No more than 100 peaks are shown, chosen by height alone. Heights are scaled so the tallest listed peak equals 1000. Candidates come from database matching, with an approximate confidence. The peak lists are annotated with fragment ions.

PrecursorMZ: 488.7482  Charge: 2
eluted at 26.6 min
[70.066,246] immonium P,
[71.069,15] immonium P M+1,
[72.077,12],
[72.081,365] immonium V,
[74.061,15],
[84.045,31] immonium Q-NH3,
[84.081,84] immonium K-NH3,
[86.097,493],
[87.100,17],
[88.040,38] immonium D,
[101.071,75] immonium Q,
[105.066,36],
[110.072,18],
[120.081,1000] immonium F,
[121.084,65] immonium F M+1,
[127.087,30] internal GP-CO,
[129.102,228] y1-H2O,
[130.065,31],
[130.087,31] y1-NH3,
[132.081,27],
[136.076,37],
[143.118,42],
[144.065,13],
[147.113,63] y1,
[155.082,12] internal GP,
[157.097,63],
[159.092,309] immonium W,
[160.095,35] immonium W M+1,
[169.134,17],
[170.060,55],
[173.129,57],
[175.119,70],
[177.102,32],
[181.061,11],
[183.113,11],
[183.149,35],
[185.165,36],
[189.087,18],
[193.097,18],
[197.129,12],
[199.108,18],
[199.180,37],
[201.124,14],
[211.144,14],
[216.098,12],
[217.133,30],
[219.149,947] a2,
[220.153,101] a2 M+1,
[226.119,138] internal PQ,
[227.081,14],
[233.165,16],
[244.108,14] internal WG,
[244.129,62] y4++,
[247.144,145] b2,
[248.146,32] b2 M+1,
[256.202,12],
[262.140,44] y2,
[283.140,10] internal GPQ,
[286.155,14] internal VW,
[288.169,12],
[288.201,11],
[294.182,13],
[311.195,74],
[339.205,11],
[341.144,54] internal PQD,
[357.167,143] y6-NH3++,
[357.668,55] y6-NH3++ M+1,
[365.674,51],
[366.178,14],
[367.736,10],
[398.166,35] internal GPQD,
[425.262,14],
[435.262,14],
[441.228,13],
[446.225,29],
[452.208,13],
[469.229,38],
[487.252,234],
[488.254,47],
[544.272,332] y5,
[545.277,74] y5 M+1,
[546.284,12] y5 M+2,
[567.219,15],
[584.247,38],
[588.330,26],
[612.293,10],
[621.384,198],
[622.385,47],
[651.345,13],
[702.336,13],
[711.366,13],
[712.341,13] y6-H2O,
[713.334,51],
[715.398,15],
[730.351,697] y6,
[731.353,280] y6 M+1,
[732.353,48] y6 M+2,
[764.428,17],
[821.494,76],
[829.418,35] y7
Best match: FVWGPQDK - 0.99
Modifications: none; Elemental formula: C47H65N11O12; Theoretical neutral mass: 975.4814 Da; Precursor error: +0.4 ppm; Explained intensity: 71%; Backbone bonds with an ion: 6 of 7; Source protein: Opioid growth factor receptor (OGFR, Q9NZT2); Location: 284-291; Stretches of unproven order: P5-Q6

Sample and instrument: The origin of the sample is Homo sapiens. Conditions of this sample: run type: fraction series; strain: MHCC97H; material: cells; health: hepatocellular carcinoma; method: Q Exactive, data-dependent LC-MS/MS; fraction: fraction 11. Ions fragmented via HCD.